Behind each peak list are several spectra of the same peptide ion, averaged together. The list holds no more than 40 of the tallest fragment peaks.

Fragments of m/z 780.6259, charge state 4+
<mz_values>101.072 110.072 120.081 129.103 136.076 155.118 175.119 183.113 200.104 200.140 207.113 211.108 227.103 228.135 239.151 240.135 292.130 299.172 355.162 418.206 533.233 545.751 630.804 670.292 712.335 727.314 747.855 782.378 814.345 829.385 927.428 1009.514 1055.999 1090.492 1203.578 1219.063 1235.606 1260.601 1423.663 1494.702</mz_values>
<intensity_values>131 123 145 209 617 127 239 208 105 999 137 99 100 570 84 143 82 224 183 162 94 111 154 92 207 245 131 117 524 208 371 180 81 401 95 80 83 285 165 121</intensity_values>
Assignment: NLAQQKPNDPEQVYAYGLYLSGHDQDR [0.99]
Mods: none; Cleavages seen: 18 of 26; Stretches of unproven order: N1-L2, Q4-K6, P7-D9, P10-E11, Q12-V13, Q25-D26
Ion assignments: 175.119 is y1 | 418.206 is y3 | 533.233 is y4 | 670.292 is y5 | 727.314 is y6 | 814.345 is y7 | 927.428 is y8 | 1090.492 is y9 | 545.751 is y9^2+ | 1203.578 is y10 | 1260.601 is y11 | 630.804 is y11^2+ | 1423.663 is y12 | 712.335 is y12^2+ | 1494.702 is y13 | 747.855 is y13^2+ | 829.385 is y14^2+ | 1055.999 is y18^2+ | 1219.063 is y21^2+ | 228.135 is b2 | 299.172 is b3 | 1009.514 is b9 | 1235.606 is b11 | 211.108 is b2-NH3 | 200.140 is a2 | 200.104 is int. AQ | 227.103 is int. PE | 292.130 is int. AYG | 355.162 is int. PEQ | 101.072 is immonium Q | 110.072 is immonium H | 136.076 is immonium Y

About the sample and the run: Sample organism: Escherichia coli. Precursors were fragmented using HCD.